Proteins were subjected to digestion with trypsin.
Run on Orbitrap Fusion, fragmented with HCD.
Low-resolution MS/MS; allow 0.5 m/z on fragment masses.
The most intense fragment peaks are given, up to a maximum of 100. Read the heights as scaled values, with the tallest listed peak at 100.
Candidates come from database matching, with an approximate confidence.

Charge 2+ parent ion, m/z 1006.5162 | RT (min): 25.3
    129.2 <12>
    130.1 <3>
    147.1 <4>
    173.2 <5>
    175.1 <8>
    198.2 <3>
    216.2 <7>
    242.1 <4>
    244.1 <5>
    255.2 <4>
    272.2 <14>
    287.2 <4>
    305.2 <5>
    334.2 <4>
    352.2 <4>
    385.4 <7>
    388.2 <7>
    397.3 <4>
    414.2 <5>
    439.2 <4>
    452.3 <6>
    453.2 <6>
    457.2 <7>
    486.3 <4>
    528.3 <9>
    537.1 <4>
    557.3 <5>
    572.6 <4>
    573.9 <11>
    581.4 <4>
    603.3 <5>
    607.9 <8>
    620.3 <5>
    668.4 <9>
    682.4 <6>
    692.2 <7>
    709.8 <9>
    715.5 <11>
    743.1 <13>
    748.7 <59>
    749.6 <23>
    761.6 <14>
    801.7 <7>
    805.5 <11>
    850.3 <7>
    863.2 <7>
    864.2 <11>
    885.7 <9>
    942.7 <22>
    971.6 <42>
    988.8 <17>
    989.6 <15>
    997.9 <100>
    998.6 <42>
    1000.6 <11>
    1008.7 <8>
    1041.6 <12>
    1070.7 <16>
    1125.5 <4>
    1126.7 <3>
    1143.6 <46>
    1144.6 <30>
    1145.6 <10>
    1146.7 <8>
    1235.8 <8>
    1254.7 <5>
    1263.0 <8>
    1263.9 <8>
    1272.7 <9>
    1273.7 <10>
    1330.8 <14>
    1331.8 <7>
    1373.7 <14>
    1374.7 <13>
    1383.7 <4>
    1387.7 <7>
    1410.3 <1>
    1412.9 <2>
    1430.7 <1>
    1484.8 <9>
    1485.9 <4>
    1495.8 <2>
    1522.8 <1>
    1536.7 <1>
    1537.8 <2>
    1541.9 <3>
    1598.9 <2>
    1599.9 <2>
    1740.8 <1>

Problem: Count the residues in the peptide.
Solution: The peptide is 21 residues long.

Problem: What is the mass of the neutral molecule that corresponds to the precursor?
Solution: (m/z − 1.00728) × 2 = 2011.018 Da.

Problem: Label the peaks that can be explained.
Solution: 175.1 [y1 +R], 385.4 [y3 +LP], 486.3 [y4 +T], 557.3 [y5 +A], 715.5 [y7 +GT], 971.6 [y10 +GQA], 1070.7 [y11 +V], 1330.8 [y13 +PY], 1387.7 [y14 +G], 1484.8 [y15 +P], 743.1 [y15 2+], 1541.9 [y16 +G], 1598.9 [y17 +G], 885.7 [y19 2+ +GN], 942.7 [y20 2+ +N], 414.2 [b4], 528.3 [b6 +GG], 682.4 [b8 +PG], 1041.6 [b11 +PYV], 1740.8 [b19], 255.2 [y2-NH3], 397.3 [b4-NH3], 805.5 [b18-H2O 2+], 272.2 [y2 or a3], 997.9 [precursor-H2O 2+], 1331.8 [y13 isotope], 1485.9 [y15 isotope]

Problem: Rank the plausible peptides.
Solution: KNGNGGPGPYVGQAGTATLPR (prob. 99%)